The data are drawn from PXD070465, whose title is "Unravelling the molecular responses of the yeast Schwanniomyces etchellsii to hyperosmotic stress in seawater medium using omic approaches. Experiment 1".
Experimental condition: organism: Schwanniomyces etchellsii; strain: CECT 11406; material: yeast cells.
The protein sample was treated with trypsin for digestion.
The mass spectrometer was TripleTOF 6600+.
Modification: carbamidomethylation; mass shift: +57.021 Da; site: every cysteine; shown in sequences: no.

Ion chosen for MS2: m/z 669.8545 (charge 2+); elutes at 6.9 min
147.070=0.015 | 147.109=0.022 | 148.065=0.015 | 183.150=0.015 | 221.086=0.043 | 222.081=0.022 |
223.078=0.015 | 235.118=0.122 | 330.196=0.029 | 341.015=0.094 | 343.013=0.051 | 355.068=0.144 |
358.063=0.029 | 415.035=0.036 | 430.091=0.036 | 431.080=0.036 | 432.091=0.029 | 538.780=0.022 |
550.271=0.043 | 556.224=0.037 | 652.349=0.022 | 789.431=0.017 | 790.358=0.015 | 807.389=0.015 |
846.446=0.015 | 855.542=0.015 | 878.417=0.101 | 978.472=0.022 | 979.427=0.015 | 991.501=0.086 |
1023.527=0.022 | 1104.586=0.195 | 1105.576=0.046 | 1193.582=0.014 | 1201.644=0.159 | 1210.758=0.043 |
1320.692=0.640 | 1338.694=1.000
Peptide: HPLIAQEGASSTK [very high]
Precursor error: +0.4 ppm
Matched intensity: 53%
Bond coverage: 7 of 12
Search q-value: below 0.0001
Observed mass: 1337.694 Da
Order not shown by the fragments: Q6-E7, A9-K13
Identified fragments:
mz,ion
1338.694,prec
1104.586,y11
1201.644,y12
235.118,b2
878.417,y9
991.501,y10
330.196,b3-18
789.431,b7
790.358,y8-17
807.389,y8
846.446,b8